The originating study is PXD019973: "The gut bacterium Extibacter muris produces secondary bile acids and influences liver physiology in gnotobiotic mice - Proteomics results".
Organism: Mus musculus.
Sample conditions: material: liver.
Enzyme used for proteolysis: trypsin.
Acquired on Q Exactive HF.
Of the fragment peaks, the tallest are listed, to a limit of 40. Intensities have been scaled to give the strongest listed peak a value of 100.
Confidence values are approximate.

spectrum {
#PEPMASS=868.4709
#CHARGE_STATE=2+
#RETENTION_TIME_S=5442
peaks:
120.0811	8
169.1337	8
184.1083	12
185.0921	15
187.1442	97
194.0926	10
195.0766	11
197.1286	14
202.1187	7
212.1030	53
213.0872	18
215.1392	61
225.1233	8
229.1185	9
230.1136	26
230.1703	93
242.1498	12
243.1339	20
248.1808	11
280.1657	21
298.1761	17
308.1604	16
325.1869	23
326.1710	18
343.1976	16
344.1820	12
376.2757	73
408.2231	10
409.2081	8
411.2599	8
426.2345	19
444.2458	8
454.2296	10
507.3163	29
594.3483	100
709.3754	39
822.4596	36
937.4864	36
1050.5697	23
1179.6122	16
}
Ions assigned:
376.2757 → y1 +K(tmt)
507.3163 → y2 +M
594.3483 → y3 +S
709.3754 → y4 +D
822.4596 → y5 +L
937.4864 → y6 +D
1050.5697 → y7 +I
1179.6122 → y8 +E
215.1392 → b2 +TL
343.1976 → b3 +Q
444.2458 → b4 +T
197.1286 → b2-18
325.1869 → b3-18
326.1710 → b3-17
426.2345 → b4-18
187.1442 → a2
202.1187 → int. QT-28
212.1030 → int. QT-18
225.1233 → int. LE-18
229.1185 → int. ID
230.1136 → int. QT
242.1498 → int. LQ
243.1339 → int. LE
344.1820 → int. TLE
230.1703 → cleaved tag
Top candidate: TLQTLEIDLDSMK(tmt)
Certainty: 0.99
Close rivals: none
PTMs: a TMT 6/10/11-plex tag on K13; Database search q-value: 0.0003; Taxon: Mus musculus